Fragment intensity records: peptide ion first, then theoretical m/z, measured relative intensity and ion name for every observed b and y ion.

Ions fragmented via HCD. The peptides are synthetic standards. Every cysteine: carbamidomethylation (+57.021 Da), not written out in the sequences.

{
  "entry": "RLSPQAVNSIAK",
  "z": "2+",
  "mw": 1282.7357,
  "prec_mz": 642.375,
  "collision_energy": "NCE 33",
  "mz": [953.52,218.15,653.37,752.44,147.11,477.26,1066.60,1137.64,327.19,866.48,582.34,376.72,532.31,357.22,418.27,927.53,433.75,702.41,331.23],
  "intensity": [1000,890,740,650,590,570,500,460,420,330,300,280,200,150,140,120,90,90,80],
  "label": ["b9","y2","b6","b7","y1","b9++","b10","b11","b6++","b8","b5","b7++","y5","b3","y4","y9","b8++","y7","y3"]
}

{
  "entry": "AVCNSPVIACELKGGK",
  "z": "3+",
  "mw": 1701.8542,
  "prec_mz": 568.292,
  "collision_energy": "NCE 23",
  "mz": [766.88,686.87,171.11,586.33,629.84,331.14,862.45,261.16,431.73,791.41,975.53,1171.65,488.27,532.22,631.38],
  "intensity": [1000,240,170,120,120,50,30,20,20,20,20,20,10,10,10],
  "label": ["y14++","y13++","b2","y11++","y12++","b3","y8","y3","y8++","y7","y9","y11","y9++","b5","y6"]
}

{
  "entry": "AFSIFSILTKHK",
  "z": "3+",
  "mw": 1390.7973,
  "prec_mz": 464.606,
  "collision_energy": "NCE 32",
  "mz": [973.58,626.40,826.51,487.30,587.35,284.17,219.11,513.31,739.48,147.11,412.27,413.76,543.84,660.89,306.14,370.24,313.70,257.16,1086.67],
  "intensity": [1000,960,960,870,750,690,670,630,390,310,210,200,190,160,140,120,50,30,30],
  "label": ["y8","y5","y7","y8++","y10++","y2","b2","y4","y6","y1","y3","y7++","y9++","y11++","b3","y6++","y5++","y4++","y9"]
}

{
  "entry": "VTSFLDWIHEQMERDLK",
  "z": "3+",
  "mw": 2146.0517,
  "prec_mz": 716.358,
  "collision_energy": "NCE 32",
  "mz": [973.98,800.38,201.12,856.92,1185.57,1024.50,742.87,930.46,260.20,593.29,1048.51,919.47,791.41,649.83,147.11,531.32,1298.65,663.33,288.16,375.22,849.41,886.92,944.44,1484.73,1599.76],
  "intensity": [1000,549,507,479,479,423,366,310,282,239,239,183,141,127,113,113,113,42,28,28,28,28,28,28,28],
  "label": ["y15++","y12++","b2","y13++","y9","y16++","y11++","y14++","y2","y9++","y8","y7","y6","y10++","y1","y4","y10","b6","b3","y3","b7","b14++","b15++","y11","y12"]
}

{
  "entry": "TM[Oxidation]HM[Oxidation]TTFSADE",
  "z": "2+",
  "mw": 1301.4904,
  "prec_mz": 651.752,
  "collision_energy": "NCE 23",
  "mz": [578.23,263.09,1040.42,882.35,969.38,421.16,520.71,1155.44,148.06,735.28,334.12,568.22],
  "intensity": [1000,630,320,300,220,190,180,180,170,120,100,100],
  "label": ["b10++","y2","b9","b7","b8","y4","b9++","b10","y1","b6","y3","y5"]
}

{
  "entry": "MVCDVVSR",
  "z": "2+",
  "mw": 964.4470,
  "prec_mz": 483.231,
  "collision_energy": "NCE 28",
  "mz": [735.35,231.12,575.31,368.18,460.29,834.41,361.22,262.15,417.71,391.15,175.12,506.17],
  "intensity": [1000,280,260,210,190,140,130,80,80,50,40,30],
  "label": ["y6","b2","y5","y6++","y4","y7","y3","y2","y7++","b3","y1","b4"]
}

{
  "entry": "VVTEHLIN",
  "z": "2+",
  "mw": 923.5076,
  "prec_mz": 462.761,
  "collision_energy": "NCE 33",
  "mz": [133.06,199.14,726.38,566.29,679.38,496.29,825.45,246.14,625.33,300.19,792.46,429.23],
  "intensity": [1000,710,690,480,470,410,200,100,60,50,50,30],
  "label": ["y1","b2","y6","b5","b6","y4","y7","y2","y5","b3","b7","b4"]
}

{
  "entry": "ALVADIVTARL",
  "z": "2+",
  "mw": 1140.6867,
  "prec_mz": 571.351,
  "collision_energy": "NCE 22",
  "mz": [858.50,185.13,284.20,559.36,957.57,479.29,787.47,505.80,672.44,355.23,460.29,583.34,359.24],
  "intensity": [1000,680,490,490,470,380,350,250,200,180,170,160,140],
  "label": ["y8","b2","b3","y5","y9","y9++","y7","b10++","y6","b4","y4","b6","y3"]
}

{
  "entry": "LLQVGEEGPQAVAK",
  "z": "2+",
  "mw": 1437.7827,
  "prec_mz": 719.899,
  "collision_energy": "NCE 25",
  "mz": [985.49,355.23,1084.56,670.39,606.81,799.43,227.18,218.15,454.30,928.47,1212.62,613.37,317.22,388.26,663.36,147.11,640.37,769.41,511.32,1221.65,826.43,1122.58,542.79,1051.54,1292.68],
  "intensity": [1000,710,540,370,330,240,210,200,170,160,120,110,70,70,60,50,50,50,40,40,30,30,10,10,10],
  "label": ["y10","b3","y11","y7","y12++","y8","b2","y2","b4","y9","y12","y6","y3","y4","y13++","y1","b6","b7","b5","b12","b8","b11","y11++","b10","b13"]
}

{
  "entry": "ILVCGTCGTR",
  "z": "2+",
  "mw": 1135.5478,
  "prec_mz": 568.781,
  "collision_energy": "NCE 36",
  "mz": [811.32,910.39,227.18,651.29,1023.47,406.16,175.12,493.22,594.27,333.19,326.24,455.70],
  "intensity": [1000,860,630,500,130,120,100,80,80,60,30,10],
  "label": ["y7","y8","b2","y6","y9","y7++","y1","y4","y5","y3","b3","y8++"]
}

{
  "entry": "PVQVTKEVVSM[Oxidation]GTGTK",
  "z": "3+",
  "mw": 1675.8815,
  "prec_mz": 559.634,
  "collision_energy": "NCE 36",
  "mz": [697.32,325.19,197.13,796.39,463.25,895.46,305.18,1024.50,147.11,424.26,782.44,525.30,610.29,1253.64,327.20,406.23,391.72,740.89,441.26,881.51,248.16,349.16,576.80],
  "intensity": [1000,747,711,578,506,374,289,289,253,253,217,181,181,169,157,96,84,84,72,72,60,60,60],
  "label": ["y7","b3","b2","y8","y5","y9","y3","y10","y1","b4","b7","b5","y6","y12","b6++","y4","b7++","y14++","b8++","b8","y2","y7++","y11++"]
}

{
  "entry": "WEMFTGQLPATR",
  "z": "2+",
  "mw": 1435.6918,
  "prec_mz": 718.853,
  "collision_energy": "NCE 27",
  "mz": [316.13,843.47,444.26,1121.58,742.42,990.54,447.17,557.34,685.40,1250.62,594.24,175.12,561.29,993.45,276.17,347.20,695.29,880.37,422.24,495.77,752.31],
  "intensity": [1000,750,700,690,660,530,320,240,120,120,60,50,50,50,30,30,30,30,20,20,10],
  "label": ["b2","y8","y4","y10","y7","y9","b3","y5","y6","y11","b4","y1","y10++","b8","y2","y3","b5","b7","y8++","y9++","b6"]
}

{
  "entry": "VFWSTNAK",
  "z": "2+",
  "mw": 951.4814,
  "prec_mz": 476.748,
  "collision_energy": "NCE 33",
  "mz": [706.35,520.27,433.24,853.42,332.19,147.11,218.15,247.14,427.21],
  "intensity": [1000,670,260,210,160,140,140,140,10],
  "label": ["y6","y5","y4","y7","y3","y1","y2","b2","y7++"]
}